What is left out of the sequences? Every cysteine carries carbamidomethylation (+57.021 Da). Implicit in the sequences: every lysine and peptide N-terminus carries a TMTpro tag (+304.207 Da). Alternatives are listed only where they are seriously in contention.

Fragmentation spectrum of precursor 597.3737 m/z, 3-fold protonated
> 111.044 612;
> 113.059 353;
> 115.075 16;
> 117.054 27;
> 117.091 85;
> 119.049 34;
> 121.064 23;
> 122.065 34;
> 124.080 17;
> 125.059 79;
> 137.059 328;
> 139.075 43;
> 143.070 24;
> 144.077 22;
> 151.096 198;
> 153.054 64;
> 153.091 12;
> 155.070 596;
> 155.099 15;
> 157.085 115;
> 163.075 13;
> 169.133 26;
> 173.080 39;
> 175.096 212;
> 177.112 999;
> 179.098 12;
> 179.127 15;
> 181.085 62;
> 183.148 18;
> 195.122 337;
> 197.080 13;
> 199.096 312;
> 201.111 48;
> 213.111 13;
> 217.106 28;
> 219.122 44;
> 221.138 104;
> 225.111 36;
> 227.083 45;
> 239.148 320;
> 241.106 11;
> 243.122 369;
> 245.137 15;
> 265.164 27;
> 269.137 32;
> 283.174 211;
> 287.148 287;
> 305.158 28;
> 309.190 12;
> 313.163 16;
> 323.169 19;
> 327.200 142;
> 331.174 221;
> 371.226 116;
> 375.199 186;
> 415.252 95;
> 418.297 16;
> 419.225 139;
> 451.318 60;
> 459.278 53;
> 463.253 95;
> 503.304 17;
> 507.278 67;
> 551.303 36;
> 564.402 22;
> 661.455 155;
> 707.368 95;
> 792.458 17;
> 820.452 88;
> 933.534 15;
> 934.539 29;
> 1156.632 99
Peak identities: 451.32 -> y1, 564.40 -> y2, 661.46 -> y3, 418.30 -> b1, 707.37 -> b3, 820.45 -> b4, 933.53 -> b5, 792.46 -> a4
Peptide: LCELLPVPLK
Confidence in the match: 0.55
Alternatives: LCESKLK, probability 0.35
Another sequence also explains some of the peaks.

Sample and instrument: The protease used was trypsin. Analysis was carried out on Orbitrap Exploris 480. Fragments with a clear isotope pattern were recalculated as singly charged ions.